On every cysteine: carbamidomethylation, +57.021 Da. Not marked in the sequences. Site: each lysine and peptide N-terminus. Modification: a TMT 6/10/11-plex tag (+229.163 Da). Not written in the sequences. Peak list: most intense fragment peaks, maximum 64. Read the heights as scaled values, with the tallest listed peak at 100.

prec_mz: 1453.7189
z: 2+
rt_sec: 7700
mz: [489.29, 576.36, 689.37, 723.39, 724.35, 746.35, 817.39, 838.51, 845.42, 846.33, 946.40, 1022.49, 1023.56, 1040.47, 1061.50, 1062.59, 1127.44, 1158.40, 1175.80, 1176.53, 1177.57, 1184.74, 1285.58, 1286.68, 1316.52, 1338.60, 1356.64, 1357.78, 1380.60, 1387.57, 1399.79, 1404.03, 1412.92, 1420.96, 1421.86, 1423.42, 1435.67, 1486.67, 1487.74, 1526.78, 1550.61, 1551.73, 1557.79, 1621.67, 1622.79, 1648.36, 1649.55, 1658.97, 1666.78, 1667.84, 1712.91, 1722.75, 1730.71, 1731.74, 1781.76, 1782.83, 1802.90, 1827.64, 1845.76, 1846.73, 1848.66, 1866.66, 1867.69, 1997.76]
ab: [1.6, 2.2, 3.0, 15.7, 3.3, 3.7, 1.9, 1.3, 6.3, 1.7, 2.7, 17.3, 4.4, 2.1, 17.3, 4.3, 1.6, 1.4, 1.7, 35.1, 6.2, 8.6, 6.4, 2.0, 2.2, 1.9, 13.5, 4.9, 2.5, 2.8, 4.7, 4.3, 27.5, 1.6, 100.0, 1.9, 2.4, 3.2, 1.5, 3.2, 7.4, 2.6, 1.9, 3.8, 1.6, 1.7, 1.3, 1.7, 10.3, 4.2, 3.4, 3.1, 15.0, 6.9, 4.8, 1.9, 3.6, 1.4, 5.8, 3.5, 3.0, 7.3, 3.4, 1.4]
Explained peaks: 489.29 (y2 +LK); 723.39 (y4 +SF); 838.51 (y5 +D); 1040.47 (y6 +W(ox)); 1184.74 (y8 +GS); 1285.58 (y9 +T); 1356.64 (y10 +A); 1526.78 (y12 +AV); 1730.71 (y14 +GM(ox)); 1845.76 (y15 +D); 576.36 (b3 +VSC); 689.37 (b4 +L); 746.35 (b5 +G); 845.42 (b6 +V); 946.40 (b7 +T); 1061.50 (b8 +D); 1176.53 (b9 +D); 1380.60 (b11 +GM(ox)); 1550.61 (b13 +AV); 1621.67 (b14 +A); 1722.75 (b15 +T); 1866.66 (b17 +GS); 1022.49 (y6-H2O); 1712.91 (y14-H2O); 1848.66 (b17-H2O); 724.35 (y4 13C); 846.33 (b6 13C); 1062.59 (b8 13C); 1177.57 (b9 13C); 1286.68 (y9 13C); 1357.78 (y10 13C); 1551.73 (b13 13C); 1622.79 (b14 13C); 1731.74 (y14 13C); 1846.73 (y15 13C); 1867.69 (b17 13C)
Suggested sequence: VSCLGVTDDGM(ox)AVATGSW(ox)DSFLK - 0.90
Formula: C120[13C]8H202N28[15N]2O42S2
Monoisotopic mass: 2905.4243 Da
Error: -0.4 ppm
Share of listed intensity explained: 54%
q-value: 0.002
Residues the ladder does not order: V1-C3, G10-M11, A12-V13, G16-S17, S20-F21, L22-K23

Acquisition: Sample origin: Mus musculus. The sample: strain: C57BL/6J background; material: hippocampus; time: postnatal day 20; extract: total proteome (phospho-enrichment flow-through), high-pH reversed-phase fraction; tmt mix: 5 control and 5 Ndr1/2 double knockout hippocampi; fraction: high-pH fraction 4. Proteins were digested with trypsin. These are CID spectra acquired on Orbitrap Eclipse. MS2 resolution: low (0.5 m/z tolerance).